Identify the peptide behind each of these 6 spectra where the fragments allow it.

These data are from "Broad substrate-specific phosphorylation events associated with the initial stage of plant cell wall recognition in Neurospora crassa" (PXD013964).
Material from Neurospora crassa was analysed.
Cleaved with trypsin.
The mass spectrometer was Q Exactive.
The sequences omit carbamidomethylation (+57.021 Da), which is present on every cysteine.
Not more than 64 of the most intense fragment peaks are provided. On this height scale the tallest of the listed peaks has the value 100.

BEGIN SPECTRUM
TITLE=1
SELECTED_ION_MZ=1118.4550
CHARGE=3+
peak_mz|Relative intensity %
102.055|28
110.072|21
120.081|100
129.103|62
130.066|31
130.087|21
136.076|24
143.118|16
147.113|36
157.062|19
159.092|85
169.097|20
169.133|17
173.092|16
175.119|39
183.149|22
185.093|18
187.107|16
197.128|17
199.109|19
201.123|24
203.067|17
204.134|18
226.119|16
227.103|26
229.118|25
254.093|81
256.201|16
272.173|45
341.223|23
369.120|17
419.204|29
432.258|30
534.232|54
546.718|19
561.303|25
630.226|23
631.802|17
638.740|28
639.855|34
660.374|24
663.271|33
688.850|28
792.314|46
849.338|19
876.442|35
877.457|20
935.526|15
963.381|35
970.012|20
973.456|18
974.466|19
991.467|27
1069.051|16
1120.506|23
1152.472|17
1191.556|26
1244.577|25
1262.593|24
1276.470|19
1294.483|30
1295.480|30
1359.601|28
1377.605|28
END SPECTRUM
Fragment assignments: 102.055 (Imm-E) | 120.081 (Imm-F) | 129.103 (y1-H2O) | 130.066 (y2-NH3 2+) | 130.087 (y1-NH3) | 147.113 (y1) | 159.092 (Imm-W) | 201.123 (int. LD-CO) | 203.067 (int. DS) | 229.118 (int. LD) | 419.204 (b3) | 432.258 (y3) | 534.232 (b4) | 546.718 (b9 2+) | 561.303 (y4) | 630.226 (b10 2+) | 631.802 (y11 2+) | 638.740 (b11-H3PO4 2+) | 660.374 (y5) | 663.271 (b5) | 792.314 (b6) | 849.338 (b7) | 876.442 (y7) | 963.381 (b8) | 973.456 (y8-H2O) | 974.466 (y8-H2O iso1) | 991.467 (y8) | 1120.506 (y9) | 1191.556 (y10) | 1244.577 (y11-H2O) | 1262.593 (y11) | 1276.470 (b11-H3PO4) | 1359.601 (y12-H2O) | 1377.605 (y12)
Top hit: RFDDEEGNES(ph)DVLDSWDAAEDSEVEREK at M+2, probability 80% / RFDDEEGNESDVLDS(ph)WDAAEDSEVEREK at M+2, probability 20%
From protein: Eukaryotic translation initiation factor 3 subunit J (hcr-1, Q7S931)
Measured neutral mass: 3352.343 Da (M+2 peak)

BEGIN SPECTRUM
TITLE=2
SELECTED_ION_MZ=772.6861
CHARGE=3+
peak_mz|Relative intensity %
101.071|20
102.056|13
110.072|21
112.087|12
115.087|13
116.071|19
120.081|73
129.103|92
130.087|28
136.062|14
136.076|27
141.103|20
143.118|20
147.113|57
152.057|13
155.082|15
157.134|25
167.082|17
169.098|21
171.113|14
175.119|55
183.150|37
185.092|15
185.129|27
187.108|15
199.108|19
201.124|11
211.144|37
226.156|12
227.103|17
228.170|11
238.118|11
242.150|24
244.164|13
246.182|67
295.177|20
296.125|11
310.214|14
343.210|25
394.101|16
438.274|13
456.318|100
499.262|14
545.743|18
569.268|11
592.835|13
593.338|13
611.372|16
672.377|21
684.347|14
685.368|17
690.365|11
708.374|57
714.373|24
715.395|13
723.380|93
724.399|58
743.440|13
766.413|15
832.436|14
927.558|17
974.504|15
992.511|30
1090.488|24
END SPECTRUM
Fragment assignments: 110.072 (Imm-H) | 112.087 (Imm-R-NH3) | 120.081 (Imm-F) | 175.119 (y1) | 244.164 (a3) | 343.210 (y3) | 499.262 (y5-H3PO4) | 685.368 (y7-H3PO4) | 690.365 (b7-H2O) | 708.374 (b7) | 832.436 (y8-H3PO4) | 974.504 (y10-H3PO4)
Top hit: TLGPHTTPSS(ph)ALAAFSVSS(ph)PAR at M+1, probability 25% / TLGPHTTPSS(ph)ALAAFSVS(ph)SPAR at M+1, probability 15% / TLGPHTTPS(ph)SALAAFSVSS(ph)PAR at M+1, probability 10% / TLGPHTTPS(ph)SALAAFSVS(ph)SPAR at M+1, probability 5% / anything else, probability 45%
Measured neutral mass: 2315.036 Da (M+1 peak)

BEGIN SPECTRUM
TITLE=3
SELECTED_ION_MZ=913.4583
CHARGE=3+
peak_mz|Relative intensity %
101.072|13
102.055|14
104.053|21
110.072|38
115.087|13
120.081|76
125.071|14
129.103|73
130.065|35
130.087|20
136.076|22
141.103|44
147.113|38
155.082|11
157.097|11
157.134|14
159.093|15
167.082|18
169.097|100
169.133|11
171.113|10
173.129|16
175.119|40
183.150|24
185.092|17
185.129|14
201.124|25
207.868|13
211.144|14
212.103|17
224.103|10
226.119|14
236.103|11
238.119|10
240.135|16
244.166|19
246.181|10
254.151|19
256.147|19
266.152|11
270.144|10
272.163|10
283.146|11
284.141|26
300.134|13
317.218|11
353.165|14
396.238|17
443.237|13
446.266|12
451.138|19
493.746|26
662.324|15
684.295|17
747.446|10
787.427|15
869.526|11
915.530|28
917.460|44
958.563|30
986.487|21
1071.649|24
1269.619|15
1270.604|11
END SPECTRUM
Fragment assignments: 102.055 (Imm-E) | 104.053 (Imm-M) | 129.103 (y1-H2O) | 130.087 (y1-NH3) | 147.113 (y1) | 159.093 (Imm-W) | 246.181 (y2) | 254.151 (int. SIA-H2O) | 272.163 (int. SIA) | 317.218 (y3) | 446.266 (y4) | 451.138 (int. PWS(ph)) | 493.746 (y10-H3PO4 2+) | 662.324 (y6) | 684.295 (y12 2+) | 869.526 (b9-H2O) | 917.460 (y9) | 958.563 (b10) | 986.487 (y10-H3PO4) | 1071.649 (b11) | 1269.619 (y12-H3PO4)
Top hit: KLSISSIASALPAMPWS(ph)PSATDEAVK at M+1, probability 90%
Molecular formula: C118H194N29O41PS
Theoretical neutral mass: 2736.3445 Da
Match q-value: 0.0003
From protein: GTPase-activating protein GYP5 (NCU08499, Q7RUP0)
Measured neutral mass: 2737.353 Da (M+1 peak)
Stretches of unproven order: K1-A10, P12-M14, P15-S17, P18-A20, T21-D22

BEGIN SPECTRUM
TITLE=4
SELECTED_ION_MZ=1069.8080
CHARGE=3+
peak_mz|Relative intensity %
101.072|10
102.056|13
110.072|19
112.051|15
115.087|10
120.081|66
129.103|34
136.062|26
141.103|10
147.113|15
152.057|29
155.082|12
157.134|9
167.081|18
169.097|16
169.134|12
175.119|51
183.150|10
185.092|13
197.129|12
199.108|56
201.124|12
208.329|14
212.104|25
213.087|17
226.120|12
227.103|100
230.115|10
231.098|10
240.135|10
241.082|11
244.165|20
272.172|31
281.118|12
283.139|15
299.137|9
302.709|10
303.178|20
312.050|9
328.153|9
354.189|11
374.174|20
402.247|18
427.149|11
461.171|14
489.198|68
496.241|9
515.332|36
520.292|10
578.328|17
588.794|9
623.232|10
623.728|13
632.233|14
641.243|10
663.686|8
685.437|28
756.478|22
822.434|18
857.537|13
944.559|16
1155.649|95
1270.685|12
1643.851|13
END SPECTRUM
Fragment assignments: 101.072 (a1) | 102.056 (Imm-E) | 120.081 (Imm-F) | 175.119 (y1) | 212.104 (b2-H2O) | 213.087 (b2-NH3) | 230.115 (b2) | 299.137 (int. PNS) | 303.178 (y2) | 374.174 (int. PEF) | 402.247 (y3) | 461.171 (b4-NH3) | 489.198 (int. PEFD) | 515.332 (y4) | 578.328 (y11 2+) | 685.437 (y6) | 756.478 (y7) | 822.434 (y15 2+) | 857.537 (y8) | 944.559 (y9) | 1155.649 (y11) | 1270.685 (y12) | 1643.851 (y15)
Top hit: QTTM(ox)MS(ph)NASDDTAIPEFDPNSTAGILVQR at M+1, probability 55% / QTTM(ox)MSNAS(ph)DDTAIPEFDPNSTAGILVQR at M+1, probability 20% / QTT(ph)M(ox)MSNASDDTAIPEFDPNSTAGILVQR at M+1, probability 5% / QTTM(ox)MSNASDDT(ph)AIPEFDPNSTAGILVQR at M+1, probability 5% / anything else, probability 15%
From protein: PH domain-containing protein (NCU03886, Q7RZE1)
Measured neutral mass: 3206.402 Da (M+1 peak)

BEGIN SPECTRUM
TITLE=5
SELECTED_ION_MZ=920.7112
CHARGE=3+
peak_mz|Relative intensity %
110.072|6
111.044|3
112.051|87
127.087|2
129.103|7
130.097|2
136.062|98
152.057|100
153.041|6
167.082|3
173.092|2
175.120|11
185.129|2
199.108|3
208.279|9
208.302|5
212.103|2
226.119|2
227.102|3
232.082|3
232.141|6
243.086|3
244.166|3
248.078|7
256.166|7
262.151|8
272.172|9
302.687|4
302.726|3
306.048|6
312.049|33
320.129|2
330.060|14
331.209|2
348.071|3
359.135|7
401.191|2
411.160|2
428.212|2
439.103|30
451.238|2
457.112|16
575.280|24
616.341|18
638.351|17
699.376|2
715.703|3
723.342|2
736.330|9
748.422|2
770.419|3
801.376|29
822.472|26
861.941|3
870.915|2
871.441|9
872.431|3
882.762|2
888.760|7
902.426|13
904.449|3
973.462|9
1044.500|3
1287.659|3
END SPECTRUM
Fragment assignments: 110.072 (Imm-H) | 175.120 (y1) | 262.151 (y2) | 401.191 (y7 2+) | 411.160 (b8 2+) | 575.280 (y5) | 723.342 (b8-H3PO4) | 801.376 (y7) | 902.426 (y8) | 973.462 (y9) | 1044.500 (y10)
Top hit: S(ph)SHTAASVTEDNDATM(ox)AATPEPSESR at M+2, probability 60% / SSHTAAS(ph)VTEDNDATM(ox)AATPEPSESR at M+2, probability 5% / SS(ph)HTAASVTEDNDATM(ox)AATPEPSESR at M+2, probability 5% / SSHTAASVTEDNDAT(ph)M(ox)AATPEPSESR at M+2, probability 5% / anything else, probability 25%
Measured neutral mass: 2759.112 Da (M+2 peak)

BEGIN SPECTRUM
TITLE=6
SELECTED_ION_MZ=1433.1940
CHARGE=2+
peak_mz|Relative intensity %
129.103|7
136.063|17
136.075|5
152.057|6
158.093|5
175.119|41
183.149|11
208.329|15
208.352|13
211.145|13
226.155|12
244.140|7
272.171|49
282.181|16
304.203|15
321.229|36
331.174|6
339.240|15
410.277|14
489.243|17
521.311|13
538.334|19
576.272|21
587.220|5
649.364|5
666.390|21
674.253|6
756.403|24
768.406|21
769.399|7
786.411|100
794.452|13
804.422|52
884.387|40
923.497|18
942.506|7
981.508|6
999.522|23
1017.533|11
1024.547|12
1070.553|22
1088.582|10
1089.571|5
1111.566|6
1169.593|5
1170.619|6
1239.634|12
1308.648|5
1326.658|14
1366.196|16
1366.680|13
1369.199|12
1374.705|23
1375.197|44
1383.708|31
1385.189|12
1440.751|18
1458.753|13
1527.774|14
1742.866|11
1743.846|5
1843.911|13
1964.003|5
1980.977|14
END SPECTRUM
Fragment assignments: 158.093 (y1-NH3) | 175.119 (y1) | 183.149 (int. PL-CO) | 211.145 (int. PL) | 226.155 (b2) | 244.140 (y2-H3PO4) | 282.181 (int. PLA) | 321.229 (b3-H2O) | 331.174 (y3-H3PO4) | 339.240 (b3) | 410.277 (b4) | 489.243 (y5-H3PO4) | 521.311 (b5-NH3) | 538.334 (b5) | 576.272 (y6-H3PO4) | 587.220 (y5) | 649.364 (b6-NH3) | 666.390 (b6) | 674.253 (y6) | 786.411 (y8-H3PO4) | 794.452 (b7) | 884.387 (y8) | 923.497 (b8) | 942.506 (y10-H3PO4) | 999.522 (y11-H3PO4) | 1024.547 (b9) | 1070.553 (y12-H3PO4) | 1111.566 (b10) | 1239.634 (b11) | 1308.648 (b12-H2O) | 1326.658 (b12) | 1383.708 (parent-H3PO4 2+) | 1440.751 (y16-H3PO4) | 1527.774 (y17-H3PO4) | 1742.866 (y19-H3PO4) | 1843.911 (y20-H3PO4) | 1980.977 (b20)
Top hit: KPLAQQQETSQSPSSVAGGVPLSGTSS(ph)R at M+1, probability 95%
Molecular formula: C115H195N36O47P
Theoretical neutral mass: 2863.3713 Da
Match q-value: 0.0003
From protein: Zinc finger protein gcs1 (NCU07734, Q7S8Q7)
Measured neutral mass: 2864.373 Da (M+1 peak)
Stretches of unproven order: K1-P2, P13-V20, P21-L22, G24-S27